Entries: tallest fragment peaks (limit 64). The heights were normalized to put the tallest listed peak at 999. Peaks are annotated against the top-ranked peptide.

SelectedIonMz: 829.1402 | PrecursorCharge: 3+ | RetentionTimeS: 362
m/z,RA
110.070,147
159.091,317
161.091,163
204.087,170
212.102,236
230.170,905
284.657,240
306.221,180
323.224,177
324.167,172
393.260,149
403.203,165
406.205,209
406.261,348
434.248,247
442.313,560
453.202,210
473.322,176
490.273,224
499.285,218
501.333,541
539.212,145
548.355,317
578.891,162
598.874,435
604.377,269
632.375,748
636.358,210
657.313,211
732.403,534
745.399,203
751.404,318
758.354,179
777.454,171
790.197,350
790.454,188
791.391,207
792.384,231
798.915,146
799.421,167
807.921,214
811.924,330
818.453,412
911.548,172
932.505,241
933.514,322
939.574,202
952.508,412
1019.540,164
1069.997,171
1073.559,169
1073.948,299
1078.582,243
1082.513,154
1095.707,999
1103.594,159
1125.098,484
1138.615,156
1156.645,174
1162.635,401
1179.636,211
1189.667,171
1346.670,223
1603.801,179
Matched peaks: y2++ (442.31), y4+ (1095.71), y4++ (548.36), y5++ (598.87), y9++ (777.45), b2+ (501.33), b3+ (632.38), b4+ (818.45), b5+ (932.51), b6+ (1019.54), b7-NH3+ (1073.56), a3+ (604.38), a4+ (790.45), immonium W (159.09)
Sequences that fit: {"(tmtpro)-PVMWNSAAQTPDK(tmtpro)K(tmtpro)": "confident"}
Mods: a TMTpro tag on the N-terminus, a TMTpro tag on K13 and a TMTpro tag on K14 | Formula: C93[13C]21H184N22[15N]6O30S | Error: +0.3 ppm | Explained intensity: 31% | Bond coverage: 8 of 13 | Protein match: Raftlin-2 (RFTN2, Q52LD8) | Species: Homo sapiens | Precursor neutral mass: 2484.399 Da | Order not fixed by the main ion series: P1-V2, A7-Q9, P11-D12

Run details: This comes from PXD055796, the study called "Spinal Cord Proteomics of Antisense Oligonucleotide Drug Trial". Species sampled: Homo sapiens. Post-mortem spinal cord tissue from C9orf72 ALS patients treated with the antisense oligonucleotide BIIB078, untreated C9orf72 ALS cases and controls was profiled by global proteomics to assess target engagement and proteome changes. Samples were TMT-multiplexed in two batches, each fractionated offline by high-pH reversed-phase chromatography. Conditions of this sample: run type: fraction series; material: spinal cord tissue; extract: high-pH reversed-phase peptide fraction; fraction: 28. Digest: trypsin. Recorded with HCD fragmentation (instrument: Orbitrap Astral).